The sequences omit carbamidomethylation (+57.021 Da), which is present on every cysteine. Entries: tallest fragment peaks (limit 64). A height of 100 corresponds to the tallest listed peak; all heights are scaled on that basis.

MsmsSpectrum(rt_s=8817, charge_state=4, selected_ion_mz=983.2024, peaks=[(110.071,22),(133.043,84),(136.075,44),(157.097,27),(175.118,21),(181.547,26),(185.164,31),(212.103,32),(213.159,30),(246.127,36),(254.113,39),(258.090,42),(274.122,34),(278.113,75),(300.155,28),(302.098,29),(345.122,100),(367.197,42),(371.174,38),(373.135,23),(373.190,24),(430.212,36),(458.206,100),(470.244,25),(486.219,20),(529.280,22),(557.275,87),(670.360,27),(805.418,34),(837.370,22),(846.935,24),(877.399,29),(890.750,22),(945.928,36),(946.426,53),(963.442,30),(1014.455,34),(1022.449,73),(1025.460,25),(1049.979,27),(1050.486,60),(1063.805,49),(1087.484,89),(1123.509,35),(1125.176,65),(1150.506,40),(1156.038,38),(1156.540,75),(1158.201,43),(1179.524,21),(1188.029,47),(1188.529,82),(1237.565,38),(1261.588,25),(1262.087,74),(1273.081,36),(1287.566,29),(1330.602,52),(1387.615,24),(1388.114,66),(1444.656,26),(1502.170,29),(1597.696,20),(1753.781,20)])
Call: SPCIVLADADLDN(deam)AVEFAHHGVFYHQGQCCIAASR
Confidence in the match: fairly high, 90%
PTMs: deamidation on N13; Molecular formula: C169H253N49O54S3; Calculated mass: 3928.7720 Da; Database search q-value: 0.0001; From protein: Aldehyde dehydrogenase 1A1 (ALDH1A1, P00352)
Ions assigned: H immonium at 110.071 | C(cam) immonium at 133.043 | Y immonium at 136.075 | a2+ at 157.097 | y1+ at 175.118 | int IV-CO at 185.164 | int IV at 213.159 | int CI-CO at 246.127 | int PC at 258.090 | int CI at 274.122 | int LAD at 300.155 | int DAD at 302.098 | b3+ at 345.122 | int PCI at 371.174 | int ADAD at 373.135 | int CIV at 373.190 | a4+ at 430.212 | b4+ at 458.206 | int PCIV at 470.244 | a5+ at 529.280 | b5+ at 557.275 | b6+ at 670.360 | y7+ at 837.370 | y15++ at 877.399 | y16++ at 945.928 | y16++ M+1 at 946.426 | y25+++ at 963.442 | y17++ at 1014.455 | y9+ at 1022.449 | y27+++ at 1025.460 | y18++ at 1049.979 | y18++ M+1 at 1050.486 | y28+++ at 1063.805 | y29+++ at 1087.484 | y19++ at 1123.509 | y30+++ at 1125.176 | y10+ at 1150.506 | y31+++ at 1158.201 | y20-NH3++ at 1179.524 | y20++ at 1188.029 | y20++ M+1 at 1188.529 | y21++ at 1237.565 | y22++ at 1273.081 | y11+ at 1287.566 | y23++ at 1330.602 | y24++ at 1388.114 | y25++ at 1444.656 | y26++ at 1502.170 | y13+ at 1597.696 | y15+ at 1753.781

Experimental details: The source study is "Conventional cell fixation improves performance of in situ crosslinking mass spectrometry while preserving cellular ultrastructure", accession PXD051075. The study's record names Escherichia coli and Homo sapiens. Experimental condition: strain: A549; material: cells; treatment: no fixation; dose: 1 mM labeling reagent; time: 30 min labeling; medium: Ham's F-12K with 10% FBS. The protein sample was treated with trypsin for digestion. How were the spectra acquired? On Orbitrap Eclipse, using HCD.